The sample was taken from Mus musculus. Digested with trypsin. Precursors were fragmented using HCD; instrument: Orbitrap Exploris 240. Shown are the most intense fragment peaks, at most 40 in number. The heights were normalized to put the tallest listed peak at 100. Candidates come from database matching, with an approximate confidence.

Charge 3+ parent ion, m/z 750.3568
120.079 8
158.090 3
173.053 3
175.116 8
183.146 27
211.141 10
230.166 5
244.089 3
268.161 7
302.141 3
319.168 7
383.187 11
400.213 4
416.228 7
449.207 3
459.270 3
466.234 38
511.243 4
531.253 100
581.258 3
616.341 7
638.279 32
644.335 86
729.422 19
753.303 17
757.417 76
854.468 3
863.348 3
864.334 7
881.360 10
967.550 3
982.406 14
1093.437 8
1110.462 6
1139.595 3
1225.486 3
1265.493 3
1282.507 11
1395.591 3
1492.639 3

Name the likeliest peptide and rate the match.
[+229.1629]-ADDLLPLGDQTQDGDFGSR
Confidence: near certain, 99%

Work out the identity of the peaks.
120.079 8 imm. F
158.090 3 y1-NH3
173.053 3 internal GD
175.116 8 y1
183.146 27 internal LP-CO
211.141 10 internal LP
230.166 5 intact tag
244.089 3 internal DQ
268.161 7 internal PLG
302.141 3 y3-NH3
319.168 7 y3
383.187 11 internal PLGD
400.213 4 unassigned
416.228 7 b2
449.207 3 y4-NH3
459.270 3 unassigned
466.234 38 y4
511.243 4 internal PLGDQ
531.253 100 b3
581.258 3 y5
616.341 7 a4
638.279 32 y6
644.335 86 b4
729.422 19 a5
753.303 17 y7
757.417 76 b5
854.468 3 b6
863.348 3 y8-H2O
864.334 7 y8-NH3
881.360 10 y8
967.550 3 b7
982.406 14 y9
1093.437 8 y10-NH3
1110.462 6 y10
1139.595 3 b9
1225.486 3 y11
1265.493 3 y12-NH3
1282.507 11 y12
1395.591 3 y13
1492.639 3 y14